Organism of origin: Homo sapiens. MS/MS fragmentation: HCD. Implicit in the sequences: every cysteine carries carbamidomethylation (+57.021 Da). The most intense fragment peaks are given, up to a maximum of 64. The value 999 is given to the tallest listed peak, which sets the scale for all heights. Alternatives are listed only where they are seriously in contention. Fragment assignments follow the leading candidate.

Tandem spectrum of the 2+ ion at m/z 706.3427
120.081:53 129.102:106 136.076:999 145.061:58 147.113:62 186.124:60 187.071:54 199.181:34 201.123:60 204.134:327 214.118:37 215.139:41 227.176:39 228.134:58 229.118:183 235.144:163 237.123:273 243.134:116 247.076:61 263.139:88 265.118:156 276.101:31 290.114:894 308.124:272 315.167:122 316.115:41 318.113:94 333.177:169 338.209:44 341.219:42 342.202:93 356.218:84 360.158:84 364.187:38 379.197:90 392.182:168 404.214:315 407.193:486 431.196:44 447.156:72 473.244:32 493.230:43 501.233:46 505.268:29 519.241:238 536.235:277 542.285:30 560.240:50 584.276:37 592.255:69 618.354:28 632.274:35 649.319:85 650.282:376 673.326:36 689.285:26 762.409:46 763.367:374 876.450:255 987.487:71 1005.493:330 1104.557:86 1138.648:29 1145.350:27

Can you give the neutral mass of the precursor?
1410.671 Da, the result of (m/z minus 1.00728) times 2.

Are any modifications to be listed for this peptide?
Yes. What should be reported: carbamylation on the N-terminus.

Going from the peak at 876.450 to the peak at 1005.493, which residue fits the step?
The distance between the peaks is 129.043, which fits the residue mass of glutamate (E), 129.043.

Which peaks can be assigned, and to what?
147.113 (y1); 204.134 (y2); 333.177 (y3); 404.214 (y4); 519.241 (y5); 650.282 (y6); 763.367 (y7); 876.450 (y8); 1005.493 (y9); 1104.557 (y10); 145.061 (b1); 308.124 (b2); 407.193 (b3); 536.235 (b4); 649.319 (b5); 762.409 (b6); 129.102 (y1-H2O); 186.124 (y2-H2O); 315.167 (y3-H2O); 501.233 (y5-H2O); 632.274 (y6-H2O); 987.487 (y9-H2O); 290.114 (b2-H2O); 379.197 (a3); 187.071 (internal DA); 199.181 (internal LL-CO); 201.123 (internal VE-CO); 215.139 (internal EL-CO); 227.176 (internal LL); 229.118 (internal VE); 235.144 (internal YV-CO); 243.134 (internal EL); 247.076 (internal MD); 263.139 (internal YV); 316.115 (internal DAE); 318.113 (internal MDA); 338.209 (internal ELL-H2O); 342.202 (internal VEL); 356.218 (internal ELL); 360.158 (internal LMD); 392.182 (internal YVE); 431.196 (internal LMDA); 447.156 (internal MDAE); 473.244 (internal LLMD); 505.268 (internal YVEL); 136.076 (imm. Y)

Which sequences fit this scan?
- [Carbamyl]-TYVELLMDAEGK (0.99)